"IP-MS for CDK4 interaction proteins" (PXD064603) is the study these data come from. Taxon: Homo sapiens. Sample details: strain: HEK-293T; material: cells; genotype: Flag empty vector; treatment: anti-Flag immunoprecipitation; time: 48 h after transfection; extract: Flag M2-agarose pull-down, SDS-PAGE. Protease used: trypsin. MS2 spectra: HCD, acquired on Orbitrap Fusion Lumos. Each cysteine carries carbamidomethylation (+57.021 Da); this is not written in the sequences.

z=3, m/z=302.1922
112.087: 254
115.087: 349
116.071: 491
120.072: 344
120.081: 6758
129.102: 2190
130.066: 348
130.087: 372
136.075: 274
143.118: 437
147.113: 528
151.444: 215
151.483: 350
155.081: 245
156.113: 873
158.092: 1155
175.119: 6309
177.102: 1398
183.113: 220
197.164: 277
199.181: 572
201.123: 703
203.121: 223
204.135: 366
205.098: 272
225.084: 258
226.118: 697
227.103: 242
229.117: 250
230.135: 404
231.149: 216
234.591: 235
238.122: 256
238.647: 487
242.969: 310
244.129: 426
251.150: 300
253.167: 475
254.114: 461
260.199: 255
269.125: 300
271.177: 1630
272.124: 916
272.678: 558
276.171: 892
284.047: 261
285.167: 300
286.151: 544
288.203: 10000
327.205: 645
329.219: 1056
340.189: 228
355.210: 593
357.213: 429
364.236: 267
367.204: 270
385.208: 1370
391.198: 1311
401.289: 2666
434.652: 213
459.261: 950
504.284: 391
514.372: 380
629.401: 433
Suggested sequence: FKDLILR (confidence 98%)
Chemical formula: C43H73N11O10 | Matched intensity: 59% | Bond coverage: 5 of 6 | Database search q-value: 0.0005 | Organism: Homo sapiens | Observed mass: 903.555 Da
Peaks accounted for:
  112.087 Imm-R-NH3
  120.081 Imm-F
  158.092 y1-NH3
  175.119 y1
  201.123 int DL-CO
  229.117 int DL
  244.129 b4-NH3^2+
  271.177 y2-NH3
  276.171 b2
  288.203 y2
  357.213 b6-NH3^2+
  391.198 b3
  401.289 y3
  504.284 b4
  514.372 y4
  629.401 y5